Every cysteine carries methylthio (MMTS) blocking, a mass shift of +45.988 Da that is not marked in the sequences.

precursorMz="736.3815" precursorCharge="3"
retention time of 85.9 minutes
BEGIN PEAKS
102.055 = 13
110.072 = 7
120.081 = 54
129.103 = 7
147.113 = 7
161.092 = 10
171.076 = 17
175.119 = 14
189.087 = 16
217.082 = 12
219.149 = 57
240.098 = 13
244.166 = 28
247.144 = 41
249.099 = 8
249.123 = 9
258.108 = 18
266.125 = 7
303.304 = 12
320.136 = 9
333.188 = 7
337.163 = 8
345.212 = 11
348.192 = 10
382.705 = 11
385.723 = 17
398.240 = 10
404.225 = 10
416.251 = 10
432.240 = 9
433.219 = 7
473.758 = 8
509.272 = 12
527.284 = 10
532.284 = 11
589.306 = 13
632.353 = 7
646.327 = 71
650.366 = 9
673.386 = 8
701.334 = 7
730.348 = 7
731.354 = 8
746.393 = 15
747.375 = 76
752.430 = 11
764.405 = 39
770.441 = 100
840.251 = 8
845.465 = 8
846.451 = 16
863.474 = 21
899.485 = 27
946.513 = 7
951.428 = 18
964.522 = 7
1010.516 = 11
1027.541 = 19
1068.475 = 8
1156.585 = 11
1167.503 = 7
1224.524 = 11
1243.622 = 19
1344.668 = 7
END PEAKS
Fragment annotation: 102.055 -> E immonium, 110.072 -> H immonium, 129.103 -> y1-H2O, 147.113 -> y1, 161.092 -> internal TS-CO, 171.076 -> internal TS-H2O, 189.087 -> internal TS, 217.082 -> internal SE, 240.098 -> internal EQ-H2O, 244.166 -> y2, 249.099 -> b2-NH3, 258.108 -> internal EQ, 266.125 -> b2, 320.136 -> b3-NH3, 337.163 -> b3, 345.212 -> y3, 382.705 -> b7++, 385.723 -> y8++, 398.240 -> y4-H2O, 416.251 -> y4, 432.240 -> b8++, 433.219 -> b4-NH3, 473.758 -> b9-H2O++, 527.284 -> internal PSAVAT, 632.353 -> b6-H2O, 650.366 -> b6, 673.386 -> y7, 746.393 -> b7-H2O, 747.375 -> b7-NH3, 752.430 -> y8-H2O, 764.405 -> b7, 770.441 -> y8, 845.465 -> b8-H2O, 846.451 -> b8-NH3, 863.474 -> b8, 899.485 -> y9, 946.513 -> b9-H2O, 964.522 -> b9, 1010.516 -> y10-NH3, 1027.541 -> y10, 1156.585 -> y11, 1243.622 -> y12, 1344.668 -> y13
Interpretation: QHALSLNVTSEQEPSAVATPK
ID confidence: firm, 99%
Modified residues: none | Formula: C94H155N27O34 | Matched intensity: 64% | Backbone bonds with an ion: 15 of 20 | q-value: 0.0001 | Source protein: Protein ELYS (Ahctf1, Q8CJF7) | Protein positions: 1740-1760 | Neutral mass: 2206.123 Da

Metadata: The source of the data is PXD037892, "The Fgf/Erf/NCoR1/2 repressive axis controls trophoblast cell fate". Species: Mus musculus. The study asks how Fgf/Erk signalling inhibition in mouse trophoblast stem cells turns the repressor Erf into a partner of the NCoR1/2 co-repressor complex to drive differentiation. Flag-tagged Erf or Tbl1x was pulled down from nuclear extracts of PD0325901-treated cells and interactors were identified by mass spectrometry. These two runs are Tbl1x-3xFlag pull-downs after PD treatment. Recorded for this sample: strain: TSGFP trophoblast stem cell line; material: trophoblast stem cells; genotype: Tbl1x-3xFlag overexpression; treatment: PD0325901; dose: 3 µM; extract: anti-FLAG co-immunoprecipitation of nuclear extract, on-bead digest; method: Q Exactive HF. The proteins had been digested by trypsin. For these spectra the fragmentation method was HCD.